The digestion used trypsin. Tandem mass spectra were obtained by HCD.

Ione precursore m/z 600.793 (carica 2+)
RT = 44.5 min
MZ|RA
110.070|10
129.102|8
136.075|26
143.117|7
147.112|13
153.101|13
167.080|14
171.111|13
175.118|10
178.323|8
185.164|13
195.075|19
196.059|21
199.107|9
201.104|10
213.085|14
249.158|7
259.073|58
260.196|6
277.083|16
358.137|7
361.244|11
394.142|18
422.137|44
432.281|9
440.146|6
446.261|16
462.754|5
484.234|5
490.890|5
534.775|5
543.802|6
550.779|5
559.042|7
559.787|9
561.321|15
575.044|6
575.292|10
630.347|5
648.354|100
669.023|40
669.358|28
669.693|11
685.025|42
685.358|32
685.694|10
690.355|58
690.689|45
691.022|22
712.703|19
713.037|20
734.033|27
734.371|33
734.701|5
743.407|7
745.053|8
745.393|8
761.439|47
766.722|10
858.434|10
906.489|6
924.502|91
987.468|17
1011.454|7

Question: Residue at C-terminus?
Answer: K, that is, lysine.

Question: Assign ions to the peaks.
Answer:
m/z 147.112: y1 +K
m/z 260.196: y2 +L
m/z 361.244: y3 +T
m/z 432.281: y4 +A
m/z 561.321: y5 +E
m/z 648.354: y6 +S
m/z 761.439: y7 +L
m/z 924.502: y8 +Y
m/z 462.754: y8²⁺
m/z 277.083: b2 +EM[Oxidation]
m/z 440.146: b3 +Y
m/z 129.102: y1-H2O
m/z 630.347: y6-H2O
m/z 906.489: y8-H2O
m/z 213.085: b2-CH4SO
m/z 259.073: b2-H2O
m/z 422.137: b3-H2O
m/z 136.075: imm. Y

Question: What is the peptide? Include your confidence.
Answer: EM[Oxidation]YLSEATLK, 99%